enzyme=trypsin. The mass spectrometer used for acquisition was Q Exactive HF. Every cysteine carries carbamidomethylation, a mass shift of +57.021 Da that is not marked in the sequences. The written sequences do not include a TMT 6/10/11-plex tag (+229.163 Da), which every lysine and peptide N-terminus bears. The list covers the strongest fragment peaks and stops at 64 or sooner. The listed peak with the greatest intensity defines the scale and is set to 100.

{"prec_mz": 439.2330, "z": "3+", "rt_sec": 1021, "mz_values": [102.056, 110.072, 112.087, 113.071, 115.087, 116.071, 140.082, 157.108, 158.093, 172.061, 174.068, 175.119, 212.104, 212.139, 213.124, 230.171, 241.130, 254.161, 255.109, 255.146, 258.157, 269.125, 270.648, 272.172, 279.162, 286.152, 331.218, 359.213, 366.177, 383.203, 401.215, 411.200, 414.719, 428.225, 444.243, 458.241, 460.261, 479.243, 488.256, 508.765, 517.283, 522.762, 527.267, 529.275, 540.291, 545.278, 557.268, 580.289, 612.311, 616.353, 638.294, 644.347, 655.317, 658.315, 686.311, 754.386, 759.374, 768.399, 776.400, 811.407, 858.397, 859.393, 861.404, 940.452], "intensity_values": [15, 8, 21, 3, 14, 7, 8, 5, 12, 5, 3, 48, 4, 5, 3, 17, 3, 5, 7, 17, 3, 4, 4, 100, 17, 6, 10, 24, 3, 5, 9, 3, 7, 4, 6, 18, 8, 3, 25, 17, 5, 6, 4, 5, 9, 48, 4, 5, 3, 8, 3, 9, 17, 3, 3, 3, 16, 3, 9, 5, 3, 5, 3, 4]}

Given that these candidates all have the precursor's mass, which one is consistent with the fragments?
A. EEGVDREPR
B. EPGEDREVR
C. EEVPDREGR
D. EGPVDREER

A, EEGVDREPR. Tally of matched b and y ions: 13 for A, 3 for B, 6 for C and 3 for D.

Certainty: almost certain
Fragment matches:
* 272.17 = y2
* 545.28 = b3
* 175.12 = y1
* 488.26 = b2
* 359.21 = b1
* 112.09 = immonium R-NH3
* 458.24 = b6 2+
* 230.17 = intact tag
* 255.15 = y2-NH3
* 655.32 = y5-NH3
* 279.16 = y4 2+
* 759.37 = b5
* 102.06 = immonium E
* 158.09 = y1-NH3
* 331.22 = a1
* 401.22 = y3
* 644.35 = b4
* 540.29 = y4-NH3
* 616.35 = a4
* 460.26 = a2
* 414.72 = y7 2+
* 286.15 = int(RE)
* 522.76 = b7 2+
* 254.16 = y2-H2O
* 811.41 = y7-NH3
* 157.11 = y1-H2O
* 517.28 = a3
* 383.20 = y3-H2O
* 270.65 = y4-NH3 2+
* 527.27 = b3-H2O
* 428.23 = int(GVDR)
* 940.45 = y8-NH3
* 258.16 = int(RE-CO)
* 479.24 = y8 2+
* 754.39 = y6-NH3